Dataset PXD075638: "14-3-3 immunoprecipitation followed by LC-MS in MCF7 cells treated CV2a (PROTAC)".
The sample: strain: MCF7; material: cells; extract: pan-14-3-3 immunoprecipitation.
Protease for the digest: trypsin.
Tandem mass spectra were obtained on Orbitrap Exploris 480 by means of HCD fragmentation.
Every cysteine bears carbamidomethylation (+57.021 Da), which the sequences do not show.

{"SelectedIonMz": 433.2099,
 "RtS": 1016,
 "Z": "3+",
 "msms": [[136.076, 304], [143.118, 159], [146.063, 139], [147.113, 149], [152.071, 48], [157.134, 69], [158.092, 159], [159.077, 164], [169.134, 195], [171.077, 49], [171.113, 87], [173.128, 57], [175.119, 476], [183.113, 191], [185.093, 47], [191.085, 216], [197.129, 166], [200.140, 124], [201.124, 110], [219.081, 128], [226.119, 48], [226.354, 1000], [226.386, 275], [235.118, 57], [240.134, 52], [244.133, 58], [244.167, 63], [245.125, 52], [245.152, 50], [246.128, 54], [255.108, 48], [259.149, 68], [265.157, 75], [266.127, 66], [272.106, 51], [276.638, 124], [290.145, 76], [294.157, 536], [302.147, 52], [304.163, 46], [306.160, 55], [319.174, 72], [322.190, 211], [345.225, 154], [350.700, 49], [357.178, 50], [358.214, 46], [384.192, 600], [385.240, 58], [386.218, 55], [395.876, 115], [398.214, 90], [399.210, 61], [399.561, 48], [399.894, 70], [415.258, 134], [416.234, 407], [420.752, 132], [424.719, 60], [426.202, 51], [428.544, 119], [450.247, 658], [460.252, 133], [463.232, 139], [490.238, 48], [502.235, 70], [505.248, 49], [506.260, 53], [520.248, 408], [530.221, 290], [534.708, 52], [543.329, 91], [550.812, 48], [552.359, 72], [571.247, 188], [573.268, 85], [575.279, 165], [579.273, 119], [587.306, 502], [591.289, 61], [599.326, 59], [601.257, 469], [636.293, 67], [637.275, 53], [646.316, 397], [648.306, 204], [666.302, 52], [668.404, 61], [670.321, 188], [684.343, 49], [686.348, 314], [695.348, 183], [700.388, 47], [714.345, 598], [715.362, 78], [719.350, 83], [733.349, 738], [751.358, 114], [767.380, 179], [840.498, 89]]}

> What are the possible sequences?
SAASVYAGAGGSGSR (99%)

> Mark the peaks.
175.119: y1, 319.174: y3, 463.232: y5, 520.248: y6, 591.289: y7, 648.306: y8, 719.350: y9, 159.077: b2, 579.273: b6, 158.092: y1-NH3, 245.125: y2-NH3, 302.147: y3-NH3, 502.235: y6-H2O, 573.268: y7-H2O, 136.076: imm. Y

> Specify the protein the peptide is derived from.
Keratin, type I cytoskeletal 18 (KRT18, P05783), residues 31 to 45.

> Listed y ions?
y1, y3, y5, y6, y7, y8 and y9.